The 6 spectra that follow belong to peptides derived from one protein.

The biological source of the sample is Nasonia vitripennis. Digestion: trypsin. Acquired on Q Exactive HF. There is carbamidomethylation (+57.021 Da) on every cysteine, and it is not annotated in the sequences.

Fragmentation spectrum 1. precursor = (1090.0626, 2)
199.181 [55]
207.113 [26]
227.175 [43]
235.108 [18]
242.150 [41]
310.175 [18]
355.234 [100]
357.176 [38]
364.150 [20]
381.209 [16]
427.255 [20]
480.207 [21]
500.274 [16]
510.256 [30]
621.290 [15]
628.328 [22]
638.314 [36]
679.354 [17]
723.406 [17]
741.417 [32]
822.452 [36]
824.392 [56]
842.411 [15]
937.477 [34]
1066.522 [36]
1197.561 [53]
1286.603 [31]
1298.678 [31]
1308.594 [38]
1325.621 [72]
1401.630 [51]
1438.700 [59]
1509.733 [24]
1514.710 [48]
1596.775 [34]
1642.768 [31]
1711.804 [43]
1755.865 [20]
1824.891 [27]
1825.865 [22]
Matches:
#1 LIQLDSAIQMELWQEAYK - 0.99
Ion assignments: b(3)+ at 355.23; y(10)+ at 1325.62; y(11)+ at 1438.70; y(6)+ at 824.39; a(2)+ at 199.18; y(9)+ at 1197.56; b(2)+ at 227.18; y(14)+ at 1711.80; IQ internal at 242.15; QLD internal at 357.18; y(10)-NH3+ at 1308.59; y(8)+ at 1066.52; y(5)+ at 638.31; y(7)+ at 937.48; y(13)+ at 1596.78; b(7)+ at 741.42; y(4)+ at 510.26; y(15)+ at 1824.89; AY-CO internal at 207.11; y(12)+ at 1509.73; EAY internal at 364.15; y(2)+ at 310.18; AY internal at 235.11; b(7)-H2O+ at 723.41; y(3)+ at 381.21; y(5)-NH3+ at 621.29

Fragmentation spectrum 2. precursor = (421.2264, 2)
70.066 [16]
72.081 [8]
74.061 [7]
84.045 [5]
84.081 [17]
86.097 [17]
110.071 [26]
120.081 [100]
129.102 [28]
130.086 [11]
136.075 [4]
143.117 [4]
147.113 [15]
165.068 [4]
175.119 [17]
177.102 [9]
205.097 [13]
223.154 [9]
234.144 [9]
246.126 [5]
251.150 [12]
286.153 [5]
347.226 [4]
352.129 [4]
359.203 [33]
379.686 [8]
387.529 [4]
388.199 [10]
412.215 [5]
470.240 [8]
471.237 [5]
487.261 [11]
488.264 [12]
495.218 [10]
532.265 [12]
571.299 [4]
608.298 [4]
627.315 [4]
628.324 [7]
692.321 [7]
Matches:
#1 HLEDISK - 0.99
Ion assignments: y(1)-H2O+ at 129.10; H immonium at 110.07; K-NH3 immonium at 84.08; L/I immonium at 86.10; y(1)+ at 147.11; b(2)+ at 251.15; y(1)-NH3+ at 130.09; b(4)+ at 495.22; y(2)+ at 234.14; a(2)+ at 223.15; E-H2O immonium at 84.05; parent-H2O++ at 412.22; b(5)+ at 608.30; y(3)+ at 347.23

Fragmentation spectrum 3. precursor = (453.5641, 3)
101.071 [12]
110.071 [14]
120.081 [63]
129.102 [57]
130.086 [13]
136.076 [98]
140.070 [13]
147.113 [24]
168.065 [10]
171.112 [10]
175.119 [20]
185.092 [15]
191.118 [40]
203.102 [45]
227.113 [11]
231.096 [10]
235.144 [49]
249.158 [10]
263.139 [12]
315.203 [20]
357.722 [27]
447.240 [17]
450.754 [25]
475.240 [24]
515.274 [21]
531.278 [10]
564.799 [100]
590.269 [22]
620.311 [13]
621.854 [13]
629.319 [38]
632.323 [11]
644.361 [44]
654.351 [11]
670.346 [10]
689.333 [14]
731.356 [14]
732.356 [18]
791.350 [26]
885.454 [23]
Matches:
#1 TESRPVVDNWR - 0.99
Ion assignments: y(9)++ at 564.80; a(2)+ at 203.10; y(10)++ at 629.32; y(3)+ at 475.24; y(7)+ at 885.45; y(4)+ at 590.27; y(1)+ at 175.12; y(5)+ at 689.33; y(10)-H2O++ at 620.31; b(6)+ at 670.35; b(2)+ at 231.10

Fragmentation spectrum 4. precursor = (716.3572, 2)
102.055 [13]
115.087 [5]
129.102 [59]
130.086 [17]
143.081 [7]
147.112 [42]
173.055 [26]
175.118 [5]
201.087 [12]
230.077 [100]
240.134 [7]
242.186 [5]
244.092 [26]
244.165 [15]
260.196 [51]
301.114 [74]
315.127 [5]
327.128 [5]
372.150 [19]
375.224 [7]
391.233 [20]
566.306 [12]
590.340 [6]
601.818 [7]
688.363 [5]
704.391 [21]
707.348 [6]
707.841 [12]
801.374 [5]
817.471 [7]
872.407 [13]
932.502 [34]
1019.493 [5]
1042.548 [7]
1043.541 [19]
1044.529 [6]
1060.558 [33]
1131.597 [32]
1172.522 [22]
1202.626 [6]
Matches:
#1 DNAAQDINSKDIK - 0.99
Ion assignments: b(2)+ at 230.08; b(3)+ at 301.11; y(1)-H2O+ at 129.10; y(2)+ at 260.20; y(1)+ at 147.11; y(8)+ at 932.50; y(9)+ at 1060.56; y(10)+ at 1131.60; QD internal at 244.09; b(11)+ at 1172.52; y(6)+ at 704.39; b(4)+ at 372.15; y(9)-NH3+ at 1043.54; y(1)-NH3+ at 130.09; parent-NH3++ at 707.84; y(10)++ at 566.31; y(11)++ at 601.82; y(9)-H2O+ at 1042.55; y(3)+ at 375.22; y(7)+ at 817.47; AA internal at 143.08; parent-H2O++ at 707.35; y(11)+ at 1202.63; y(2)-H2O+ at 242.19; AQD internal at 315.13; AA-CO internal at 115.09

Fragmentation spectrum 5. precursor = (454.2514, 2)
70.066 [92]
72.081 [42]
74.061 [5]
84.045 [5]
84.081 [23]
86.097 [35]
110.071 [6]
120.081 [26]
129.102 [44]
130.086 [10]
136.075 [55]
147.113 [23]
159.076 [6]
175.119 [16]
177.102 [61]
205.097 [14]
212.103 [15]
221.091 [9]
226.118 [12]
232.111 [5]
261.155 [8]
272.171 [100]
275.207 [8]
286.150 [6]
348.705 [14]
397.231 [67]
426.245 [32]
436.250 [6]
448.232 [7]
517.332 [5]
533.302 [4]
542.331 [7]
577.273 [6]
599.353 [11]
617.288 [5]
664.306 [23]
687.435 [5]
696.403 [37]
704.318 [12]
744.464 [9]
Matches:
#1 GGPPGPALNK - 0.99
Ion assignments: P immonium at 70.07; y(8)++ at 397.23; y(1)-H2O+ at 129.10; y(7)+ at 696.40; L/I immonium at 86.10; K-NH3 immonium at 84.08; y(1)+ at 147.11; b(3)+ at 212.10; y(7)++ at 348.71; GPA internal at 226.12; y(6)+ at 599.35; y(1)-NH3+ at 130.09; y(2)+ at 261.16; y(5)+ at 542.33

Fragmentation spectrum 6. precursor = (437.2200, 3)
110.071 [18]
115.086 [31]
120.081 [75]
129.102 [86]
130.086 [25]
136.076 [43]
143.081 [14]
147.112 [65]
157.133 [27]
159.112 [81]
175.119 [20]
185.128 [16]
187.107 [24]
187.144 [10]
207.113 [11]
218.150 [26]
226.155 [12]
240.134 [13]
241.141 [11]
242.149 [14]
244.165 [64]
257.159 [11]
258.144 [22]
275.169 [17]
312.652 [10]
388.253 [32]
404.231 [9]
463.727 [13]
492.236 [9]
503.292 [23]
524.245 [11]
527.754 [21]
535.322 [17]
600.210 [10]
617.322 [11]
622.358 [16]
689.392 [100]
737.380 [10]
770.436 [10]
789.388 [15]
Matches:
#1 M(ox)KPEADSFLQK - 0.99
Ion assignments: y(1)-H2O+ at 129.10; F immonium at 120.08; y(1)+ at 147.11; y(3)+ at 388.25; y(1)-NH3+ at 130.09; y(2)-NH3+ at 258.14; y(4)+ at 535.32; y(2)+ at 275.17; y(5)+ at 622.36; y(2)-H2O+ at 257.16; y(6)+ at 737.38

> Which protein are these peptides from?
Eukaryotic translation initiation factor 3 subunit A (100116055, A0A7M7GFH7).

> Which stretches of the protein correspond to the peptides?
HLEDISK (206-212), LIQLDSAIQMELWQEAYK (236-253), MKPEADSFLQK (753-763), GGPPGPALNK (901-910), TESRPVVDNWR (1023-1033), DNAAQDINSKDIK (1055-1067).

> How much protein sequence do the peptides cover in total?
6% (70 of 1083 residues).